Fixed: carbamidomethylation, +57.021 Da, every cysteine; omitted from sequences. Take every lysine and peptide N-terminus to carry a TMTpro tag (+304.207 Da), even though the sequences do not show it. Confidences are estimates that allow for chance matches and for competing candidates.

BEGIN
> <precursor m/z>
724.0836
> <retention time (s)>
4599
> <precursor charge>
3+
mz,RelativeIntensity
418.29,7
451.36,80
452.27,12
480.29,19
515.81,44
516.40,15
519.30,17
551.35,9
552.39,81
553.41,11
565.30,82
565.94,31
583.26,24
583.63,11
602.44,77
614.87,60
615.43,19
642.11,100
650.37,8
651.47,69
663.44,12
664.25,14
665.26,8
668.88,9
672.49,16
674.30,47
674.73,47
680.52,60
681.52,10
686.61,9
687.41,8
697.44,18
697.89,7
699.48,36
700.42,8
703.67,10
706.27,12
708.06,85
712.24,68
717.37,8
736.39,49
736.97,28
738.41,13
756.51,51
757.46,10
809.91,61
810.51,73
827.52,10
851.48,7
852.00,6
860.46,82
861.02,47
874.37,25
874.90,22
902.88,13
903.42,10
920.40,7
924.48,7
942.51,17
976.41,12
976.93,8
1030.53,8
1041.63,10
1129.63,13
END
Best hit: LTPASGGAAVVDAGFTK (99%)
Modifications: only the fixed ones | Chemical formula: C85[13C]14H162N20[15N]4O29 | Precursor error: -0.0 ppm | Intensity explained: 54% | Protein match: MucB/RseB N-terminal domain-containing protein (KY5_4729, A0A291QE18) | Position in protein: 265-281 | Taxon: Streptomyces formicae | Specificity: one end was not made by the enzyme
Explained peaks: 418.29 [b1], 451.36 [y1], 452.27 [y1 iso1], 480.29 [b8 2+], 515.81 [b9 2+], 519.30 [b2], 552.39 [y2], 553.41 [y2 iso1], 565.30 [b10 2+], 614.87 [b11 2+], 642.11 [y10 2+], 663.44 [b12-H2O 2+], 672.49 [b12 2+], 699.48 [y3], 700.42 [y3 iso1], 708.06 [b13 2+], 736.39 [b14 2+], 738.41 [y4-H2O], 756.51 [y4], 757.46 [y4 iso1], 809.91 [b15 2+], 827.52 [y5], 851.48 [b16-H2O 2+], 860.46 [b16 2+], 924.48 [y6-H2O], 942.51 [y6], 1030.53 [b9], 1041.63 [y7], 1129.63 [b10]

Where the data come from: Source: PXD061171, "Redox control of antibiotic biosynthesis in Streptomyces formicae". The material is from Streptomyces formicae. Conditions of this sample: material: whole-cell biomass; medium: SFM agar; time: 5 days growth. The proteins were cleaved with trypsin. MS2 spectra: CID, acquired on Orbitrap Eclipse. Fragment masses are of low resolution, good to about 0.5 m/z.